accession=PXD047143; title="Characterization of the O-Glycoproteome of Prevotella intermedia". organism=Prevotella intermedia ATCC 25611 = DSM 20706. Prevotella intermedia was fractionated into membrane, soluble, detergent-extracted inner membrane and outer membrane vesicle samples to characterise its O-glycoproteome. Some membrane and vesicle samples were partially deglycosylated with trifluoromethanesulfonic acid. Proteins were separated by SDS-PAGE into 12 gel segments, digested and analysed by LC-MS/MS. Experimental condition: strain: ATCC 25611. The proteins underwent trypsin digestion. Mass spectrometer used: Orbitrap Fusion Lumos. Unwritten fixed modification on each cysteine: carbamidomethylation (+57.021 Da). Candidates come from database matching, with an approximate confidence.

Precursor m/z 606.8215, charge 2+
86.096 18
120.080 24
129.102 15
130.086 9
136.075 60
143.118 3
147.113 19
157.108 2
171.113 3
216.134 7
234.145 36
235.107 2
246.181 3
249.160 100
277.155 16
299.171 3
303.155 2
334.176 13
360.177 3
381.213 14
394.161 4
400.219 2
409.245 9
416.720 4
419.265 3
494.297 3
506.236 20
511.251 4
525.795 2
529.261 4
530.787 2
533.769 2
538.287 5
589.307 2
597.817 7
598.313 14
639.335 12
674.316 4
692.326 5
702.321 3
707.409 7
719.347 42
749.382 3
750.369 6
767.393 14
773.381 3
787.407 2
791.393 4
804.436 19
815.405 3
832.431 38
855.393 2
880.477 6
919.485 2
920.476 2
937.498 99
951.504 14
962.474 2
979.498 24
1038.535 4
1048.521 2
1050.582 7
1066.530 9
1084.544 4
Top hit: RSFDVNLFSK
Confidence: 99%
Modifications: none | Molecular formula: C55H85N15O16 | Precursor mass error: -1.2 ppm | Explained intensity: 47% | Taxon: Prevotella intermedia | Observed mass: 1211.628 Da
Labelled peaks: immonium L/I 86.096; immonium F 120.080; y1-18 129.102; y1-17 130.086; y1 147.113; y2-18 216.134; y2 234.145; internal SF 235.107; b5^2+ 303.155; b6^2+ 360.177; y3 381.213; b7^2+ 416.720; y4 494.297; b4 506.236; b9^2+ 533.769; p-18^2+ 597.817; p-17^2+ 598.313; b6-17 702.321; y6 707.409; b6 719.347; a7 804.436; b7-17 815.405; b7 832.431; a8 951.504; b8-17 962.474; b8 979.498; y9-18 1038.535; b9-18 1048.521; b9 1066.530
Likely interfering peptide: YIGLQTEYVK, charge 2, m/z 607.32; its peaks: y2 246.181; b2 277.155; b3 334.176; y3 409.245; y4 538.287; y5 639.335; y6 767.393; y7 880.477; y8 937.498; y9 1050.582